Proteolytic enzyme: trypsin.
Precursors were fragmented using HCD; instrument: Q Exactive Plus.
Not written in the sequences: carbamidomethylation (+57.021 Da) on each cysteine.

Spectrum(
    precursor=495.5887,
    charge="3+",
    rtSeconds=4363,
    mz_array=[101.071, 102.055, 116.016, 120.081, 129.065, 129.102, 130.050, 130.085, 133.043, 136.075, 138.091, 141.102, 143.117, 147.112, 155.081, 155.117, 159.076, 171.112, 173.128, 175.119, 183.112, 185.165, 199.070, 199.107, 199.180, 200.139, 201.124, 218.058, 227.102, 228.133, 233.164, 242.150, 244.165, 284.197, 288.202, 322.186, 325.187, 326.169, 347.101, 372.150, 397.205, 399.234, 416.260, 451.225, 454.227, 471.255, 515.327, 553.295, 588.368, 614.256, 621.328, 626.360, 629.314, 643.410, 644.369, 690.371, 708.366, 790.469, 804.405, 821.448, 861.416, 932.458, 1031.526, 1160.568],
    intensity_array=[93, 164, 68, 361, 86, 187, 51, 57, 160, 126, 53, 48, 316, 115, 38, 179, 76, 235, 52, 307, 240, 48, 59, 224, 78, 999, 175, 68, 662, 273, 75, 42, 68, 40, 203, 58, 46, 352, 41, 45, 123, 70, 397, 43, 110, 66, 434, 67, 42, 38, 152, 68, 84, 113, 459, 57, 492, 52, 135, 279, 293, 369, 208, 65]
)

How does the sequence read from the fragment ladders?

Since the precursor at m/z 495.5887 has charge 3+, its neutral mass is 1483.744 Da.

Take water plus a proton (19.018) as the start and read the y series from the C-terminus:
y1 175.119: +156.101 = R
y2 288.202: +113.083 = L/I
y3 416.260: +128.058 = Q
y4 515.327: +99.067 = V
y5 644.369: +129.042 = E
y6 804.405: +160.036 = C(+57.02)
y7 861.416: +57.011 = G
y8 932.458: +71.042 = A
y9 1031.526: +99.068 = V
y10 1160.568: +129.042 = E
MH+ - last y ion: 324.18 = an unassigned stretch

b fragments, read from the N-terminus, starting with one proton (1.007):
b2 228.133: +227.126 = possibly A + R, or L/I + N, or Q + V (order not shown)
b3 325.187: +97.054 = P
b4 454.227: +129.040 = E
b5 553.295: +99.068 = V

That gives [227.126 Da]PEVAGCEVQLR; these steps do not settle the rest. Any L could be I.

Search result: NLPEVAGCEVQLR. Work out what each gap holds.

227.126: NL, 227.127 by calculation
Total: 1483.745 Da calculated, 1483.744 Da from the precursor.

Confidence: 99%
Explained peaks:
175.12 → y1
288.20 → y2
416.26 → y3
515.33 → y4
644.37 → y5
804.41 → y6
861.42 → y7
932.46 → y8
1031.53 → y9
1160.57 → y10
629.31 → y11²⁺
228.13 → b2
325.19 → b3
454.23 → b4
553.30 → b5
399.23 → y3-NH3
626.36 → y5-H2O
200.14 → a2
129.07 → internal-AG
143.12 → internal-VA-CO
171.11 → internal-VA
199.11 → internal-PE-CO
218.06 → internal-GC
227.10 → internal-PE
242.15 → internal-QL
326.17 → internal-PEV
347.10 → internal-GCE
397.21 → internal-PEVA
614.26 → internal-PEVAGC
101.07 → imm. Q
102.06 → imm. E
133.04 → imm. C(cam)